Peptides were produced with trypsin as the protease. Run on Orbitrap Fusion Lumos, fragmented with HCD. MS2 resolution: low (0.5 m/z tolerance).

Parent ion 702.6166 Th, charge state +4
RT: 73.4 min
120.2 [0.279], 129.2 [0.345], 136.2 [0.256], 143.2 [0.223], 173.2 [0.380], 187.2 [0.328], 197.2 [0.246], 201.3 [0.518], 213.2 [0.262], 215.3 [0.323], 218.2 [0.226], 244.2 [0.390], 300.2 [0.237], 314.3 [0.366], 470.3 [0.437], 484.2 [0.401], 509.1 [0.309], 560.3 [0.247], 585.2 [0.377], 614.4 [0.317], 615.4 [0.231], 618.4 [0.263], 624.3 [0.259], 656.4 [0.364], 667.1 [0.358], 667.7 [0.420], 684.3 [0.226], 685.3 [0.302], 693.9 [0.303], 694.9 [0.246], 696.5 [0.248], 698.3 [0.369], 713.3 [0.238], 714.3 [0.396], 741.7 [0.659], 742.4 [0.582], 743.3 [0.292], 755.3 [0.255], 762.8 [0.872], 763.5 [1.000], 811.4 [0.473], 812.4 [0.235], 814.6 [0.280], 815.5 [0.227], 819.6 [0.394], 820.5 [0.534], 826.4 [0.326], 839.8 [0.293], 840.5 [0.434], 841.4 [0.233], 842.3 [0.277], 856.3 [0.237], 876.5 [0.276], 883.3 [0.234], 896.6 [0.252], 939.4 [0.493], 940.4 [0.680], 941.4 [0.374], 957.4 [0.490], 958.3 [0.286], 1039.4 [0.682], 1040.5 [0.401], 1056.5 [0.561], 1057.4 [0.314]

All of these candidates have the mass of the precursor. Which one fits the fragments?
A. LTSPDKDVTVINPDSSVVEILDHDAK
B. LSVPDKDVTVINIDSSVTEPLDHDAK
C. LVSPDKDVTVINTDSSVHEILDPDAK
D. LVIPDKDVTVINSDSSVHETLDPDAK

A fits best.

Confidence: 99%
Peak annotations: 762.8 y14²⁺, 1039.4 y9, 940.4 y8, 1056.5 b10, 939.4 b9-H2O, 957.4 b9, 811.4 y7, 1040.5 y9 M+1, 714.3 y13²⁺, 585.2 y5, 941.4 y8 M+1, 698.3 y6, 1057.4 b10 M+1, 509.1 y14³⁺, 958.3 b9 M+1, 876.5 y16²⁺, 624.3 b6-H2O, 856.3 b8, 812.4 y7 M+1, 684.3 y19³⁺